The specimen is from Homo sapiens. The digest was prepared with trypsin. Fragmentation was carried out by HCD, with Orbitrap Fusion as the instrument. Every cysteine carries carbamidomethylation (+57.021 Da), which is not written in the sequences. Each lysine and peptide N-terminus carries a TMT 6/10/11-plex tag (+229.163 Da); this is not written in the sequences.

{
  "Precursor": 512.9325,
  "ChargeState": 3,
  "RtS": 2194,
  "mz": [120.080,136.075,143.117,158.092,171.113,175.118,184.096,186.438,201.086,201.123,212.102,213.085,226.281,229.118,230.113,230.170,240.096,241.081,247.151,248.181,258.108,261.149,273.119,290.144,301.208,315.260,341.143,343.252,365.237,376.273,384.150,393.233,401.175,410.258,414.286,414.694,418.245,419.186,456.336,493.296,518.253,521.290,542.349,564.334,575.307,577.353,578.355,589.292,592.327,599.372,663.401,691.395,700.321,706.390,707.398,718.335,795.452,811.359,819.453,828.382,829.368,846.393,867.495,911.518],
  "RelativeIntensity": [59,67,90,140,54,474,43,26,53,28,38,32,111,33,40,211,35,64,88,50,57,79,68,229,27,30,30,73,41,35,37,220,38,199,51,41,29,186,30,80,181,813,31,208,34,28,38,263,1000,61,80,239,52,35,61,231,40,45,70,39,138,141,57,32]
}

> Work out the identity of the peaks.
y1 at 175.118, y2 at 290.144, y3 at 419.186, y4 at 518.253, y5 at 589.292, y6 at 718.335, y7 at 846.393, b1 at 393.233, b2 at 521.290, b3 at 592.327, b4 at 691.395, b5 at 819.453, y1-17 at 158.092, y2-17 at 273.119, y3-18 at 401.175, y6-18 at 700.321, y7-18 at 828.382, y7-17 at 829.368, y7-18^2 at 414.694, a1 at 365.237, a2 at 493.296, a3 at 564.334, a4 at 663.401, int(AV-28) at 143.117, int(AV) at 171.113, int(EA) at 201.086, int(VE-28) at 201.123, int(VE) at 229.118, int(QE-28) at 230.113, int(QE-18) at 240.096, int(QE) at 258.108, Imm-Y at 136.075, intact tag at 230.170

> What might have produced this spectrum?
1. YQAVQEAVEDR (high)

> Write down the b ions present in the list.
b1, b2, b3, b4 and b5.